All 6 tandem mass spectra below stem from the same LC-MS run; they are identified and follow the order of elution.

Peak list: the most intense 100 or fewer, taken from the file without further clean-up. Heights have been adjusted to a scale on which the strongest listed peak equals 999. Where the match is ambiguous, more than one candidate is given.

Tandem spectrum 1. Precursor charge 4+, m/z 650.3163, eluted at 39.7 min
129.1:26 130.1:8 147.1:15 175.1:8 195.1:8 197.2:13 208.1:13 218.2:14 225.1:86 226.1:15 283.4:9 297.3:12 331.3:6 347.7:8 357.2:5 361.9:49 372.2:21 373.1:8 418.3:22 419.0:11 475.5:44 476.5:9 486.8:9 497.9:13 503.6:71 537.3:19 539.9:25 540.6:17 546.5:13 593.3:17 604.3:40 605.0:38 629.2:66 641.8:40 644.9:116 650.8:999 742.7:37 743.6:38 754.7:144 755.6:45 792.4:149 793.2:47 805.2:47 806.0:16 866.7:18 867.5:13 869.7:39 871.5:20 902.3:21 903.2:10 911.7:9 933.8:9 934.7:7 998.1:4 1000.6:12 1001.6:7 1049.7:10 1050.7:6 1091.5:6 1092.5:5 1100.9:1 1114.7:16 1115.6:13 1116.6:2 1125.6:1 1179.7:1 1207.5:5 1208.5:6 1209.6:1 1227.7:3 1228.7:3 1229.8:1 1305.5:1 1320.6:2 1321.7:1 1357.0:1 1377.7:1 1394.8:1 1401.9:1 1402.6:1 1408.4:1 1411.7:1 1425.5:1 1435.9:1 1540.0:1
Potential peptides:
  SHFECEKETPQSLAFTRGEVFR: 99%
Modifications: none
Chemical formula: C114H172N32O36S
Calculated monoisotopic mass: 2597.2333 Da
Order not shown by the fragments: S1-H2, P10-Q11, S12-F21
Interpreted peaks:
ion	m/z
y1	175.1
a2	197.2
b2	225.1
b3	372.2
y13+++	503.6
b9++	546.5
b5	604.3
y11++	641.8
y13++	754.7
y20+++	792.4
y14++	805.2
y15++	869.7
y16++	933.8
y17++	998.1
y18++	1049.7
b9	1091.5

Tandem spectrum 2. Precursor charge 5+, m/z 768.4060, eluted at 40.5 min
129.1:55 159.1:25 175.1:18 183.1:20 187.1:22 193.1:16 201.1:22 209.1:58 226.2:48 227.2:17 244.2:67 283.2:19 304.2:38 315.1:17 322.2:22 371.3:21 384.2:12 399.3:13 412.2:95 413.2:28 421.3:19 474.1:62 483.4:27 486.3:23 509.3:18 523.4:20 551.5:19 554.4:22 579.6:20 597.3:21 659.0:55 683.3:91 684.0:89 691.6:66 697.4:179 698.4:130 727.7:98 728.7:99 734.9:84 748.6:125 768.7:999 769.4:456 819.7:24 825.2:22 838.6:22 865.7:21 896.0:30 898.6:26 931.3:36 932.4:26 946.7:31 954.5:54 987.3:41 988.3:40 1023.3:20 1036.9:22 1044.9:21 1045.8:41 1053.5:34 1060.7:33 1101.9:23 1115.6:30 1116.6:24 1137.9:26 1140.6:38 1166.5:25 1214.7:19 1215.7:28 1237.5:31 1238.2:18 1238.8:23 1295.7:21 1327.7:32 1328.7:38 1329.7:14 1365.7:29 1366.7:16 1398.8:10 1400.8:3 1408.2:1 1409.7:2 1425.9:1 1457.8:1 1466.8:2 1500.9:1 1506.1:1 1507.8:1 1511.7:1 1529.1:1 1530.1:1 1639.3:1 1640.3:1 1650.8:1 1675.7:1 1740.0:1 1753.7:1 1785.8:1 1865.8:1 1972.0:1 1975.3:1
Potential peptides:
  RGPVVVKPIPIKGDGSEMNNLAAEPQGEGQAGSAAPAPK: 90%
Modifications: none
Chemical formula: C165H273N49O54S
Calculated monoisotopic mass: 3836.9843 Da
Order not shown by the fragments: R1-V5, V6-I9, P10-E17, A22-E24, P25-Q26, G27-E28, G29-A31, G32-S33, P38-K39
Interpreted peaks:
ion	m/z
y2-H2O	226.2
y2	244.2
a3	283.2
y3	315.1
y4	412.2
y4 iso1	413.2
b9++	474.1
y5	483.4
b5	509.3
y6	554.4
b19+++	659.0
y15++	683.3
b20+++	697.4
y8	698.4
b14++ or b21-H2O+++	728.7
b21+++	734.9
b24+++	825.2
b17++	865.7
b18++	931.3
b9	946.7
y11	954.5
b20++	1044.9
b21++	1101.9
y13	1140.6
b24++	1237.5
y15	1365.7
y15 iso1	1366.7

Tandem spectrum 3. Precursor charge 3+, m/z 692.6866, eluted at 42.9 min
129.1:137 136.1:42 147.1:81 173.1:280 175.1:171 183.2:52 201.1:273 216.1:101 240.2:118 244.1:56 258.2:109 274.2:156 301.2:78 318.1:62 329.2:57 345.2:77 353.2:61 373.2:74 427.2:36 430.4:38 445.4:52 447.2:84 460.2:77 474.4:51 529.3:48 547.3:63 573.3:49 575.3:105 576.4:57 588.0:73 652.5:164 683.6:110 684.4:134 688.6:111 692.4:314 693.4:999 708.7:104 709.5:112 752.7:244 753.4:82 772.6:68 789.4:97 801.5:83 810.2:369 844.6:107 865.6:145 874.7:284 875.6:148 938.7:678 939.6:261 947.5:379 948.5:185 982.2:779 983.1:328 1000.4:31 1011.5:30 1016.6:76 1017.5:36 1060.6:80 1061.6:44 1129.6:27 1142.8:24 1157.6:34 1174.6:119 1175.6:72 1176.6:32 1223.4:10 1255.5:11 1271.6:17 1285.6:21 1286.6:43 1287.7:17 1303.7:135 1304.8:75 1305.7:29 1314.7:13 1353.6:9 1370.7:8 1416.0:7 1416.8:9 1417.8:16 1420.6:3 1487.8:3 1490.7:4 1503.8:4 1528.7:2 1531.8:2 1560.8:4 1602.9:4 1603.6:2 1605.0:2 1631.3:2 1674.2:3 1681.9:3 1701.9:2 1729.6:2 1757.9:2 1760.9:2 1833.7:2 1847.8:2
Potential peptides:
  ISGAEDSIENIGTTIKENGK: 99%
Modifications: none
Chemical formula: C86H146N24O35
Calculated monoisotopic mass: 2075.0382 Da
Order not shown by the fragments: G12-T13, N18-G19
Interpreted peaks:
ion	m/z
y1-H2O	129.1
y1	147.1
a2	173.1
b2-H2O	183.2
b2	201.1
b3-H2O	240.2
b3	258.2
y3	318.1
b4	329.2
y4	447.2
y9++	474.4
b6	573.3
y5	575.3
y11++	588.0
y12++	652.5
y6	688.6
y13++	708.7
y14++	752.7
y7	789.4
y15++	810.2
y16-H2O++	865.6
y16++	874.7
y18++	938.7
y9	947.5
y9 iso1	948.5
y19++	982.2
b10	1016.6
b10 iso1	1017.5
y10	1060.6
y10 iso1	1061.6
b11	1129.6
y11-NH3	1157.6
y11	1174.6
y11 iso1	1175.6
y12-H2O	1285.6
y12-NH3	1286.6
y12	1303.7
y12 iso1	1304.8
y13	1416.8
y14	1503.8

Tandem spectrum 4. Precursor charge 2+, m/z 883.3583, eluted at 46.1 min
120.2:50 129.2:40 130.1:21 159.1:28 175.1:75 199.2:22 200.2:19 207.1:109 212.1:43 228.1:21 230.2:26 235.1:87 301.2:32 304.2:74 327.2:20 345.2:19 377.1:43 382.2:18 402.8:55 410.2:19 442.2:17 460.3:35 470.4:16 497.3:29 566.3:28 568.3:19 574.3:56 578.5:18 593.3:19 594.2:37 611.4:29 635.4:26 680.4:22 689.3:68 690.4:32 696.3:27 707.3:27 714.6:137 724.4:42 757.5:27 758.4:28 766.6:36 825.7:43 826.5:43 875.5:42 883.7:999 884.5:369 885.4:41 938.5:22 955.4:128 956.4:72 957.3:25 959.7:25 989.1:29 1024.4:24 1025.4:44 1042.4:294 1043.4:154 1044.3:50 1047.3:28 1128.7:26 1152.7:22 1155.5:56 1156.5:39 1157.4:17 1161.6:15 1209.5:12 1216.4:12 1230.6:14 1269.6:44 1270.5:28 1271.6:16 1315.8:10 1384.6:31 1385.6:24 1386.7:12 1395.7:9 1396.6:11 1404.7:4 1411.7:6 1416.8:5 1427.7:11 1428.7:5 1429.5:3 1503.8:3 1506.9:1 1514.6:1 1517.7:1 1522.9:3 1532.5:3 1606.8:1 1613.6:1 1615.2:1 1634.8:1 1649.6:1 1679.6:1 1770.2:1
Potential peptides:
  HDEDAGVECSHQDPNL: 90%
Modifications: none
Chemical formula: C70H104N22O30S
Calculated monoisotopic mass: 1764.7009 Da
Order not shown by the fragments: H1-D2, A5-V7, E8-C9, S10-L16
Interpreted peaks:
ion	m/z
y2-H2O	228.1
b2-H2O	235.1
b3	382.2
b4	497.3
y12++	635.4
a7	696.3
b7-NH3	707.3
b7	724.4
y14++	757.5
b9-H2O	938.5
b9	956.4
b9 iso1	957.3
y9-H2O	1024.4
y9	1042.4
y12	1269.6
y12 iso1	1270.5
y13	1384.6
y13 iso1	1385.6

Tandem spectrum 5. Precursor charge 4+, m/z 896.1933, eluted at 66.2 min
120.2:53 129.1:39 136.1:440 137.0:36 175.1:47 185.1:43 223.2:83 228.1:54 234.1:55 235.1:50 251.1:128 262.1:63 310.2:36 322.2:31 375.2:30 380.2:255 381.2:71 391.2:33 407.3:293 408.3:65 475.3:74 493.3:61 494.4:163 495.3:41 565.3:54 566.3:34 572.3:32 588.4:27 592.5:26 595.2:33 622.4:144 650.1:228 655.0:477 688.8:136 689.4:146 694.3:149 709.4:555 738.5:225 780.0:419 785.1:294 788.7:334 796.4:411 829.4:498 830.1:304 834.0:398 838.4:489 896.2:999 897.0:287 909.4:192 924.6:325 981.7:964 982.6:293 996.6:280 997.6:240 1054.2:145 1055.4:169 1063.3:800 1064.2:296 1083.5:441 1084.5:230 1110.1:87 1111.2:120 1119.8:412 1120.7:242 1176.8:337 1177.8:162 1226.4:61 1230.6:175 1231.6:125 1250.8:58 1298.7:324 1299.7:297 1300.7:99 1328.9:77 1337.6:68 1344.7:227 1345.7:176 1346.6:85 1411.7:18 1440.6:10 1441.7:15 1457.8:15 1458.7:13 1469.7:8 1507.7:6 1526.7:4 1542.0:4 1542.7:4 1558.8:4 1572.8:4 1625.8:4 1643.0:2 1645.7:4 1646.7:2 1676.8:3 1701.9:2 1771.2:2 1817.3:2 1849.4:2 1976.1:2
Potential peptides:
  RGQLGEKDLPHSLVDSDNYLNFSSLSSGASPYK: 99%
Modifications: none
Chemical formula: C156H241N43O54
Calculated monoisotopic mass: 3580.7434 Da
Order not shown by the fragments: R1-L4, G5-P10, H11-D17, A29-S30, Y32-K33
Interpreted peaks:
ion	m/z
imm. F	120.2
imm. Y	136.1
b4++	228.1
y2	310.2
y3	407.3
y3 iso1	408.3
y4 or b5-H2O	494.4
y5	565.3
y6	622.4
b18+++	655.0
y7	709.4
b21+++	785.1
y8	796.4
y23+++	830.1
b22+++	834.0
y9	909.4
b17++	924.6
b18++	981.7
y10	996.6
b19-H2O++	1054.2
b19++	1063.3
y11	1083.5
y11 iso1	1084.5
b20++	1119.8
b21++	1176.8
y12	1230.6
b24++	1337.6
y13	1344.7
y13 iso1	1345.7

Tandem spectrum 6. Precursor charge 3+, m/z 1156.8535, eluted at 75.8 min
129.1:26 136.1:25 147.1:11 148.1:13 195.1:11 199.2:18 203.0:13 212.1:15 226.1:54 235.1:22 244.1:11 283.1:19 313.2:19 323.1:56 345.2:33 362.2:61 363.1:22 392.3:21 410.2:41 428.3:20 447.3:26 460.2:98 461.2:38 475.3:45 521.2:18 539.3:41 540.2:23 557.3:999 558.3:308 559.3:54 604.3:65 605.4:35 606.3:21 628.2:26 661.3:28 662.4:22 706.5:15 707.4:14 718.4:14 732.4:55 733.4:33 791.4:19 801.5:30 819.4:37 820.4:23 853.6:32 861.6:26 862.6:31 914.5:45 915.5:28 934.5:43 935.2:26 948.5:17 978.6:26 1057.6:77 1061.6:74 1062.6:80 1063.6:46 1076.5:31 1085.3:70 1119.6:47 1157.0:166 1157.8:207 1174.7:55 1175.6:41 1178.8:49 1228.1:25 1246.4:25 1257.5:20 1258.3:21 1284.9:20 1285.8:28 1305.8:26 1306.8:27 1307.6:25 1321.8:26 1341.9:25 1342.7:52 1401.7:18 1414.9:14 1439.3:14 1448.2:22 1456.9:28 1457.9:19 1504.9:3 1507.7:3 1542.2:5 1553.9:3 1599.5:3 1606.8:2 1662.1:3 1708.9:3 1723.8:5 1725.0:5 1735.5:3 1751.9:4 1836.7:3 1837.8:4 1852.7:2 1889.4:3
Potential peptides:
  (-17.03)-QLHIEGASLELSDDDTESKTSDVNDTQPPQSE: 99%
Modifications: cyclisation to pyroglutamate on the N-terminus
Chemical formula: C142H222N38O63
Calculated monoisotopic mass: 3467.5336 Da
Order not shown by the fragments: Q1-H3, L9-E10, S12-Q27, P29-Q30, S31-E32
Interpreted peaks:
ion	m/z
y2	235.1
b3	362.2
b8++	410.2
a4	447.3
y4	460.2
y4 iso1	461.2
b4	475.3
y5-H2O	539.3
y5	557.3
y5 iso1	558.3
b5	604.3
b6	661.3
b7	732.4
b7 iso1	733.4
b8-H2O	801.5
b8	819.4
b8 iso1	820.4
b9-H2O	914.5
b10	1061.6
b11	1174.7
b11 iso1	1175.6

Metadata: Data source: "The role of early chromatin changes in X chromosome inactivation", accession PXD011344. Organism of origin: Mus musculus. Sample details: strain: TX1072 female embryonic stem cell line or derived clone; material: embryonic stem cell nuclear extract; extract: anti-FLAG immunoprecipitation, on-bead digest. Digested with trypsin. Acquisition: HCD on Orbitrap Fusion. Low-resolution MS/MS; allow 0.5 m/z on fragment masses.